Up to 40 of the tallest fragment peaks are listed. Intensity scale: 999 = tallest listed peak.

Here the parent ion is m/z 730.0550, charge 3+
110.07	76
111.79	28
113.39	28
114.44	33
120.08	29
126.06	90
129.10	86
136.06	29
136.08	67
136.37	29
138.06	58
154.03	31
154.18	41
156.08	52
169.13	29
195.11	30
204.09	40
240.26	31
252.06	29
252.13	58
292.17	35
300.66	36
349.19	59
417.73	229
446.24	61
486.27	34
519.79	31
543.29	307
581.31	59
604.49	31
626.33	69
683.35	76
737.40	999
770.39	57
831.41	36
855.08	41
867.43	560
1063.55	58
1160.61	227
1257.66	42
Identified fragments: {"626.33": "y6", "683.35": "y7", "770.39": "y8", "867.43": "y9", "1063.55": "y11", "1160.61": "y12", "1257.66": "y13", "195.11": "b2", "292.17": "b3", "486.27": "b5", "737.40": "b8", "129.10": "y1-H2O", "252.13": "internal PPG", "349.19": "internal PPPG", "446.24": "internal PPPPG", "543.29": "internal PPPPPG"}
Candidate: PPPPPPPGPPPPPVPSGPPGNNK
How sure: 99%
Other possibilities: none in contention
Modifications: none | Molecular formula: C103H154N26O27 | Precursor mass error: -2.1 ppm | Explained intensity: 70% | Backbone bonds with an ion: 11 of 22 | From protein: WH2 domain-containing protein (A0A913Y2D7) | Position in protein: 3-25 | Organism: Exaiptasia diaphana | Measured neutral mass: 2187.143 Da | Order taken from the database: P6-G8, P13-V14, P18-K23

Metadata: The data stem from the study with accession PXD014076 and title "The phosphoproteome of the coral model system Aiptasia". The material is from Exaiptasia diaphana. Sample conditions: material: whole anemones; extract: TiO2 phosphopeptide enrichment after high pH fractionation. Proteins were digested with trypsin. Charge deconvolution was applied to those fragments whose charge was readable.